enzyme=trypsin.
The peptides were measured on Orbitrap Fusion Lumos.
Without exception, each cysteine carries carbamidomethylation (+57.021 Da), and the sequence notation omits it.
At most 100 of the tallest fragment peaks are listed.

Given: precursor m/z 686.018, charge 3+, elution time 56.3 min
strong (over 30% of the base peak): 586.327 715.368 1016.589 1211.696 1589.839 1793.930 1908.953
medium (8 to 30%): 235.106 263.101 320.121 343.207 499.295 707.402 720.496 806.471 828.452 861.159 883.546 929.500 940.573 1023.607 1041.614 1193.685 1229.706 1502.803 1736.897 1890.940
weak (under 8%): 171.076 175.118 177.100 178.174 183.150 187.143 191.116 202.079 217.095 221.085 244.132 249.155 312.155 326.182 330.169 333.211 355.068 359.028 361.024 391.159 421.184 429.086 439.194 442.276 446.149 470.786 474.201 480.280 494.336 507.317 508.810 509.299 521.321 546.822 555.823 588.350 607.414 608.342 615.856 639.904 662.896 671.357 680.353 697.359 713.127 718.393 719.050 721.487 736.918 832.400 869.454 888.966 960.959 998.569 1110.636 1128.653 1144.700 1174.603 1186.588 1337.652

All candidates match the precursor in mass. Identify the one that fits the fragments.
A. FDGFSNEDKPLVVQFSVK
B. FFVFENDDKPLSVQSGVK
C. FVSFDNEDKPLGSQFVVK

Answer: A

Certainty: firm
Identified fragments:
202.079 int(SN)
235.106 a2
263.101 b2
320.121 b3
333.211 y3
446.149 int(SNED)
480.280 y4
508.810 y9²⁺
608.342 y5
707.402 y6
806.471 y7
1144.700 y10
1502.803 y13
1589.839 y14
1736.897 y15
1793.930 y16
1890.940 y17-H2O
1908.953 y17